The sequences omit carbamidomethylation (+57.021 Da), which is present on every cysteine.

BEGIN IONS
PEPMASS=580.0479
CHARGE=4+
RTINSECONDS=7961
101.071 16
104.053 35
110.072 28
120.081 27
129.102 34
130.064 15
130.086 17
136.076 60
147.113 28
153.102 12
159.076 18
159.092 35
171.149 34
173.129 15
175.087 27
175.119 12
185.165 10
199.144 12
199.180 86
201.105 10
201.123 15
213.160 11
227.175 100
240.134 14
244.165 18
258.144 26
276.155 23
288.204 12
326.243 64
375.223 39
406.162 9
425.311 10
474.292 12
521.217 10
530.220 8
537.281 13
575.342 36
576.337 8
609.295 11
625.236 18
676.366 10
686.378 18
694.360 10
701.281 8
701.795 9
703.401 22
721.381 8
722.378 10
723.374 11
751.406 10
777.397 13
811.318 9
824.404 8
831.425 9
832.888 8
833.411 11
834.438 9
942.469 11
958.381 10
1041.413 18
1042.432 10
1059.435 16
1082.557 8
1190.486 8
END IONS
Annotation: 147.113 [y1 +K], 276.155 [y2 +E], 375.223 [y3 +V], 474.292 [y4 +V], 575.342 [y5 +T], 703.401 [y6 +Q], 834.438 [y7 +M], 1082.557 [y9 +FT], 832.888 [y14 2+], 227.175 [b2 +LL], 326.243 [b3 +V], 425.311 [b4 +V], 129.102 [y1-H2O], 130.086 [y1-NH3], 258.144 [y2-H2O], 199.180 [a2], 171.149 [internal-VV-CO], 173.129 [internal-TV-CO], 185.165 [internal-LV-CO], 199.144 [internal-VV], 201.123 [internal-TV], 213.160 [internal-LV], 625.236 [internal-PMDGSH], 101.071 [imm(Q)], 104.053 [imm(M)], 110.072 [imm(H)], 120.081 [imm(F)], 159.092 [imm(W)]
Plausible peptides:
  LLVVPMDGSHWFTMQTVVEK (prob. 99%)
Molecular formula: C106H165N25O29S2 | Monoisotopic mass: 2316.1646 Da | Matched intensity: 62% | Cleavages seen: 12 of 19 | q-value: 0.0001 | Measured neutral mass: 2316.162 Da

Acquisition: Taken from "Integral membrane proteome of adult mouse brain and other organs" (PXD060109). Derived from Mus musculus. The sample: genotype: wild type; material: kidney; extract: integral membrane fraction (carbonate-extracted); time: adult. The sample was digested using trypsin.